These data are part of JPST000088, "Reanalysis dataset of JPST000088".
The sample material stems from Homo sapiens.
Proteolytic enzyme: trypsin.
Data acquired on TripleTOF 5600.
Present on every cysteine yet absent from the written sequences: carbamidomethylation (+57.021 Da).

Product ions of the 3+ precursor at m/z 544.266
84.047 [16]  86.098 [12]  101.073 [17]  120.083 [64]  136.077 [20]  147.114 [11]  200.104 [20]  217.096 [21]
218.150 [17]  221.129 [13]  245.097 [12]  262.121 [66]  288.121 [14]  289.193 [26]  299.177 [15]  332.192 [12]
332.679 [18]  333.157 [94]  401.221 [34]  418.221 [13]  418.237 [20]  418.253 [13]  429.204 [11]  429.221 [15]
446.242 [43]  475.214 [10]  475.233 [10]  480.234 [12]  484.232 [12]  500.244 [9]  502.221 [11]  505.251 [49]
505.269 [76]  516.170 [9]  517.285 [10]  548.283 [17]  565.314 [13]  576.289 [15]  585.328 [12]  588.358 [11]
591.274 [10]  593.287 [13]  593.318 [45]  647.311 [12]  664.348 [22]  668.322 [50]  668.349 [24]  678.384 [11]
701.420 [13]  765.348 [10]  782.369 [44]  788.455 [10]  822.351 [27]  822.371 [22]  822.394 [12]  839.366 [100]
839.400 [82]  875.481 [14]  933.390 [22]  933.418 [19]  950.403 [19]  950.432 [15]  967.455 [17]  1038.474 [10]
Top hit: FNALFAQGNYSEAAK, almost certain
PTMs: none
Elemental formula: C74H107N19O23
Bonds covered: 13 of 14
Protein match: Clathrin heavy chain 1 (CLTC, Q00610)
Position in protein: 368-382
Protein's organism: Homo sapiens
Residues the ladder does not order: F1-N2
Fragment annotation: 147.114 -> y1; 218.150 -> y2; 289.193 -> y3; 418.237 -> y4; 505.269 -> y5; 668.322 -> y6; 782.369 -> y7; 839.400 -> y8; 967.455 -> y9; 484.232 -> y9^2; 1038.474 -> y10; 593.287 -> y11^2; 262.121 -> b2; 333.157 -> b3; 446.242 -> b4; 593.318 -> b5; 664.348 -> b6; 765.348 -> y7-17; 822.371 -> y8-17; 950.432 -> y9-17; 475.214 -> y9-18^2; 245.097 -> b2-17; 429.221 -> b4-17; 576.289 -> b5-17; 647.311 -> b6-17; 565.314 -> a5; 200.104 -> AQ internal; 288.121 -> SEA internal; 86.098 -> immonium L/I; 101.073 -> immonium Q; 120.083 -> immonium F; 136.077 -> immonium Y